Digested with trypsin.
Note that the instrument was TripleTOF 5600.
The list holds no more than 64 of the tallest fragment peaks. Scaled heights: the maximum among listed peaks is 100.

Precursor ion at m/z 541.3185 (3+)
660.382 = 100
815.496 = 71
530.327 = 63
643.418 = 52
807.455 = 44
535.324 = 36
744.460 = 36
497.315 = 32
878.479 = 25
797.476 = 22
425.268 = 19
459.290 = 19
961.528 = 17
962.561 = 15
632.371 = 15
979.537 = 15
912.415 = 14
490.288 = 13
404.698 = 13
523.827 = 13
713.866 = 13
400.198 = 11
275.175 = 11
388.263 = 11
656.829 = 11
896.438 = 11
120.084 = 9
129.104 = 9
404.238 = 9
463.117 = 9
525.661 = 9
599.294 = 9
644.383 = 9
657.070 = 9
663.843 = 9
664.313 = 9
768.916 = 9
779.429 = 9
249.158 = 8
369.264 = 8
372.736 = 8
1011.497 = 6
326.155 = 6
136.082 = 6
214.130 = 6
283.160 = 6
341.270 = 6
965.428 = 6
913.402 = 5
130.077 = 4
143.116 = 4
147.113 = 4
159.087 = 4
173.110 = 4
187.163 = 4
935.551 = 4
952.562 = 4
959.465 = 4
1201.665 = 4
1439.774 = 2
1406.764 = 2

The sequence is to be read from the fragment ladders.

The neutral mass is 1620.934 Da for the 3+ precursor at m/z 541.3185.

y ions: C-terminus first, starting mass water plus a proton (19.018):
y1 147.113: +128.095 = K
y(n) 275.175: +128.062 = tentatively Q, or A + G, order unknown
y(n) 388.263: +113.088 = L/I
y(n) 459.290: +71.027 = A
y(n) 530.327: +71.037 = A
y(n) 643.418: +113.091 = L/I
y(n) 744.460: +101.042 = T
y(n) 815.496: +71.036 = A
y(n) 962.561: +147.065 = F
How far from the last y ion to MH+? 659.38 = a gap, left open

The b ladder begins at 1.007 (a proton) and is read from the N-terminus:
b(n) 369.264: +368.257 = a gap, left open
b(n) 497.315: +128.051 = Q
b(n) 660.382: +163.067 = Y
b(n) 807.455: +147.073 = F
b(n) 878.479: +71.024 = A
b(n) 979.537: +101.058 = T

So far the sequence reads (368.257 Da)QYFATLAAL(128.062 Da)K, with masses in place of the unread parts. L is written for L/I.

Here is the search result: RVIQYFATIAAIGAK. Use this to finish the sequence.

368.257: RVI, 368.254 by calculation
128.062: GA, 128.059 by calculation
Calculated mass 1620.935 Da; observed 1620.934 Da.

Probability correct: 0.99
What each peak is: 660.382 is b5, 815.496 is y9, 530.327 is y6, 643.418 is y7, 807.455 is b6, 535.324 is prec-H2O+++, 744.460 is y8, 497.315 is b4, 878.479 is b7, 797.476 is y9-H2O, 459.290 is y5, 961.528 is b8-H2O, 962.561 is y10, 979.537 is b8, 275.175 is y3, 388.263 is y4, 129.104 is y1-H2O, 369.264 is b3, 372.736 is y8++, 341.270 is a3, 147.113 is y1